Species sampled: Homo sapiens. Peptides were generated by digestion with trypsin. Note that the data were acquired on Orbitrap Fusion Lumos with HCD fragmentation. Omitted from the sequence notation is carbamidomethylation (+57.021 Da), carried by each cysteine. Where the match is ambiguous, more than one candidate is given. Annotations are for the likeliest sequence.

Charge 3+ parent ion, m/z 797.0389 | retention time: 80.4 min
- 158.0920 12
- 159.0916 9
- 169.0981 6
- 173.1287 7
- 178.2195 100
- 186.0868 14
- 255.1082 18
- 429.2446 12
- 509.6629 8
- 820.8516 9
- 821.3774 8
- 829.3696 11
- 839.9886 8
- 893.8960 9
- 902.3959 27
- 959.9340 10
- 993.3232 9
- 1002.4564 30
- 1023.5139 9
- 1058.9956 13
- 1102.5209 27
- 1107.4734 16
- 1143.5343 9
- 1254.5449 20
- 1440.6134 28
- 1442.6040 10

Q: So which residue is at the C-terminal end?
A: Arginine, written R.

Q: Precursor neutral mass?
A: The m/z less the proton mass (1.00728), all multiplied by 3, is 2388.095 Da.

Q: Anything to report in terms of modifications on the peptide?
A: No, there is none to report.

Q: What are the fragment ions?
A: 829.3696 = y6; 1107.4734 = y8 +YD; 1254.5449 = y9 +F; 1440.6134 = y10 +W; 820.8516 = y12++ +SI; 902.3959 = y13++ +Y; 1002.4564 = y15++ +SI; 1058.9956 = y16++ +L; 1102.5209 = y17++ +S; 186.0868 = b2 +NA; 893.8960 = y13-NH3++; 255.1082 = b3-H2O; 158.0920 = a2; 159.0916 = W immonium

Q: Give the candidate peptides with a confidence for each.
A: NASLSIYSIWFYDKNDCHR (0.99)

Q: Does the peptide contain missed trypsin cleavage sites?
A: Cleavage did not occur after K14; the total is 1.

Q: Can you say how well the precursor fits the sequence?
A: Taking 797.0392 as the calculated m/z, the error equals -0.4 ppm.